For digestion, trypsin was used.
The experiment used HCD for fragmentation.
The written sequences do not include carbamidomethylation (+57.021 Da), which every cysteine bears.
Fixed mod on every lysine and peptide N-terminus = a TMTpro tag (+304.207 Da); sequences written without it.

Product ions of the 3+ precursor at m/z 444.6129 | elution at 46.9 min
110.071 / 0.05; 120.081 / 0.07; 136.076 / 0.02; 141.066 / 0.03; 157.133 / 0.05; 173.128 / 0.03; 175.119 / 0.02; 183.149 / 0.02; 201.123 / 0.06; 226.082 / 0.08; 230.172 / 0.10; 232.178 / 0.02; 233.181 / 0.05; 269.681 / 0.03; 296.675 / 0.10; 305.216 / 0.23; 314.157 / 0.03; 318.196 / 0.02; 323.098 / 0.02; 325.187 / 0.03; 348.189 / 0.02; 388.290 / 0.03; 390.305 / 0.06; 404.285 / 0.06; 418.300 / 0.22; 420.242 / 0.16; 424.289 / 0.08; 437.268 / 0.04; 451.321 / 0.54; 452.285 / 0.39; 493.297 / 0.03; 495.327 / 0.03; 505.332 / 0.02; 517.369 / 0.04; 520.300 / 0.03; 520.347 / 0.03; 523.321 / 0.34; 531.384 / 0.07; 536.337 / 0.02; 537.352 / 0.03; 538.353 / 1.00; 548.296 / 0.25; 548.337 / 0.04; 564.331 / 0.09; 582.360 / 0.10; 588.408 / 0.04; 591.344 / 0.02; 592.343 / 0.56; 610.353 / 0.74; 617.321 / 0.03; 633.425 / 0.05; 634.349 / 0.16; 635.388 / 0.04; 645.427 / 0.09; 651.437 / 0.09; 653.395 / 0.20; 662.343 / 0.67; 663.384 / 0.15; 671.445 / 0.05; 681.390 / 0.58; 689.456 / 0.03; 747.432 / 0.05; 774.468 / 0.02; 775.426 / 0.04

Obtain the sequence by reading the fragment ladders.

Precursor record: m/z 444.6129 | charge 3+ | neutral mass 1330.817 Da.

y series read C-terminus first; origin at water plus a proton (19.018):
y1 451.321: +432.303 = K(+304.21)
y2 538.353: +87.032 = S
y3 651.437: +113.084 = L/I
Going from the last y ion to the whole peptide (MH+): 680.39 = a gap that this step does not resolve

Stepping through the b ions from the N-terminus, beginning from a proton (1.007):
b1 452.285: +451.278 = F with the terminal +304.21
b2 523.321: +71.036 = A
b3 610.353: +87.032 = S
b4 681.390: +71.037 = A
MH+ - H2O - last b ion: 632.42 = a gap that this step does not resolve

The matching sequence is FASALSK, which has a calculated mass of 1330.811 Da. These steps cannot tell L from I.

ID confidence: confident
Assigned peaks:
* 451.321 = y1
* 538.353 = y2
* 269.681 = y2++
* 651.437 = y3
* 452.285 = b1
* 523.321 = b2
* 610.353 = b3
* 681.390 = b4
* 520.347 = y2-H2O
* 633.425 = y3-H2O
* 592.343 = b3-H2O
* 663.384 = b4-H2O
* 424.289 = a1
* 495.327 = a2
* 582.360 = a3
* 653.395 = a4
* 173.128 = internal-LS-CO
* 201.123 = internal-LS
* 120.081 = F immonium
* 305.216 = intact tag